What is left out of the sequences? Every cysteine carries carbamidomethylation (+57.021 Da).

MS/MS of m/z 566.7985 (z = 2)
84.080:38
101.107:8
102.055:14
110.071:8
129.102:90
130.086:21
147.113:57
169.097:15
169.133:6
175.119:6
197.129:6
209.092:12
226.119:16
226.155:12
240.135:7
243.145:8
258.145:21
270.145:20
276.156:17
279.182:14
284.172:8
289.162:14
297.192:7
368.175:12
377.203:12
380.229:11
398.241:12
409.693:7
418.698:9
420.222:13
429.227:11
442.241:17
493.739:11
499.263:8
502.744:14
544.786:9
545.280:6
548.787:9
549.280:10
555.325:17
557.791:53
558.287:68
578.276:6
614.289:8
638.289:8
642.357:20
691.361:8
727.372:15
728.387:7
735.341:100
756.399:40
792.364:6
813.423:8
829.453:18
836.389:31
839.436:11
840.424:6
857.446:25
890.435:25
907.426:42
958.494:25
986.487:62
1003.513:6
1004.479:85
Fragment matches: 147.11 y1 +K | 276.16 y2 +E | 377.20 y3 +T | 578.28 y5 +SN | 691.36 y6 +L | 442.24 b4 | 555.33 b5 +L | 642.36 b6 +S | 756.40 b7 +N | 857.45 b8 +T | 429.23 b8++ | 986.49 b9 +E | 129.10 y1-H2O | 130.09 y1-NH3 | 258.15 y2-H2O | 839.44 b8-H2O | 840.42 b8-NH3 | 420.22 b8-H2O++ | 829.45 a8 | 958.49 a9 | 557.79 precursor-H2O++ | 558.29 precursor-NH3++ | 84.08 immonium K-NH3 | 101.11 immonium K | 102.06 immonium E
Putative IDs:
#1 RVGELSNTEK | firm
Modifications: none; Theoretical neutral mass: 1131.5884 Da; Precursor error: -5.3 ppm
Likely also present: KPATPGYENR (2+), giving 175.12 y1 | 226.16 b2 | 289.16 y2 | 297.19 b3 | 398.24 b4 | 638.29 y5 | 735.34 y6 | 836.39 y7 | 907.43 y8 | 1004.48 y9

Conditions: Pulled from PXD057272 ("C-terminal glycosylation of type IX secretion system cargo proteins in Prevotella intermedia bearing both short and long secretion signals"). Sample origin: Prevotella intermedia ATCC 25611 = DSM 20706. Sample conditions: strain: ATCC 25611; medium: brain-heart infusion and tryptic soy broth with hemin, vitamin K and cysteine; time: 24 h growth. Proteolysis was carried out with trypsin. Data acquired on Orbitrap Fusion Lumos.